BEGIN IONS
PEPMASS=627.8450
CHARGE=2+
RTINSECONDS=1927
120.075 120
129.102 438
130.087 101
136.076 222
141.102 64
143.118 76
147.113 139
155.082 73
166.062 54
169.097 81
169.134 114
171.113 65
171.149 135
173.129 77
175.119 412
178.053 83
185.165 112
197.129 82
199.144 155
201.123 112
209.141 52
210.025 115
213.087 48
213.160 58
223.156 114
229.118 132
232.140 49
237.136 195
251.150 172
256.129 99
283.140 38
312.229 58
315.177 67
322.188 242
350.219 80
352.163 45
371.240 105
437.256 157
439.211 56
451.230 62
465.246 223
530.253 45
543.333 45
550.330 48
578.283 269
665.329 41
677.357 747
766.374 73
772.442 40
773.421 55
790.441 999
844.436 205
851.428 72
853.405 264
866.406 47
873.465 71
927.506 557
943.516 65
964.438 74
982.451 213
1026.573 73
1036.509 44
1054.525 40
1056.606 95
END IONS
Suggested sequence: LDVHLVTNSTR
Reliability: secure
Could also be: none found
Theoretical neutral mass: 1253.6728 Da; Cleavages seen: 6 of 10; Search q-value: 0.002; Organism: Candidatus Methylomirabilis; Precursor neutral mass: 1253.675 Da; Termini: one end was not made by the enzyme; Residues whose order the peaks leave open: L1-D2, T7-T10
Labelled peaks:
y1 175.119
a2 201.123
b2 229.118
VHL internal 350.219
DVH internal 352.163
b4 465.246
y5 578.283
y6 677.357
y7-18 772.442
y7-17 773.421
y7 790.441
y8 927.506
y9 1026.573

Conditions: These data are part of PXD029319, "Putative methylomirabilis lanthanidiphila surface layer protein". This sample is of Candidatus Methylomirabilis lanthanidiphila origin. SDS-boiled, ultracentrifuged S-layer enrichment; urea denaturation, DTT/iodoacetamide, trypsin or chymotrypsin digestion, Oasis HLB desalting; nanoLC C18 gradient, Q Exactive Plus, Top10 DDA. Sample details: material: enriched S-layer patches from bioreactor enrichment culture; medium: nitrite mineral medium with methane; extract: S-layer enrichment (SDS boiling, ultracentrifugation). The digest was prepared with trypsin.